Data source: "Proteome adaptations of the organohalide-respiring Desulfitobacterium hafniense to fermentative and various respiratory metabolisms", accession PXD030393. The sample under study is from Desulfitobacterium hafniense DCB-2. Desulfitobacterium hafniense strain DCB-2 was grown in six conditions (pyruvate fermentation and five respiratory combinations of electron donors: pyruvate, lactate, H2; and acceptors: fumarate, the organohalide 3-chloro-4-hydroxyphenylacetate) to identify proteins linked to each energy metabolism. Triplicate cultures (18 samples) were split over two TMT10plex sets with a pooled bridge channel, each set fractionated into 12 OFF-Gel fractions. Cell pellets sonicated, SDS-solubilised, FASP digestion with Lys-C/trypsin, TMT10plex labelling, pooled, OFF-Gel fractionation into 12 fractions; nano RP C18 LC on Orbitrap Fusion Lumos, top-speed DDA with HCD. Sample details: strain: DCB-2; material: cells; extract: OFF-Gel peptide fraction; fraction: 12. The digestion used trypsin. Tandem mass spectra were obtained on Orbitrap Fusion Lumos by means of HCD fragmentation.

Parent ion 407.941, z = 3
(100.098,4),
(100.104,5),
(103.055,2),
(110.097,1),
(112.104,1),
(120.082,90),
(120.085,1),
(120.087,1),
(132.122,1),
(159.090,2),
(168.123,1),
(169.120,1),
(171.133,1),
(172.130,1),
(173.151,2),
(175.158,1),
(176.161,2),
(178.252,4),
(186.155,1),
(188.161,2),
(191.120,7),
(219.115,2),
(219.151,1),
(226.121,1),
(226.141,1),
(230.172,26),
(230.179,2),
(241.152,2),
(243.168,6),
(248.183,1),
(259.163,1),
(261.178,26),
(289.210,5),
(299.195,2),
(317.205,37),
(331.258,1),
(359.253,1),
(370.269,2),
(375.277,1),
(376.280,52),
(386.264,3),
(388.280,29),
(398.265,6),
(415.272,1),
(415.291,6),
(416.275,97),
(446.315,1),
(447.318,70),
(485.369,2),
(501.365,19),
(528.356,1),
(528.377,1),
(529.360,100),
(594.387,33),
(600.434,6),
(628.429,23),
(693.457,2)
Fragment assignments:
120.082  immonium F
191.120  int FA-CO
219.115  int FA
230.172  tag ion
289.210  a1
317.205  b1
359.253  y1-NH3
376.280  y1
388.280  a2
398.265  b2-H2O
416.275  b2
447.318  y2
501.365  a3
529.360  b3
594.387  y3
600.434  a4
628.429  b4
693.457  y4
Putative peptide: (tmt)-SVLVFAK(tmt) (near certain, 99%)
Elemental formula: C53[13C]8H102N10[15N]2O13
Explained intensity: 86%
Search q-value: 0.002
Precursor neutral mass: 1220.801 Da
Residues whose order the peaks leave open: none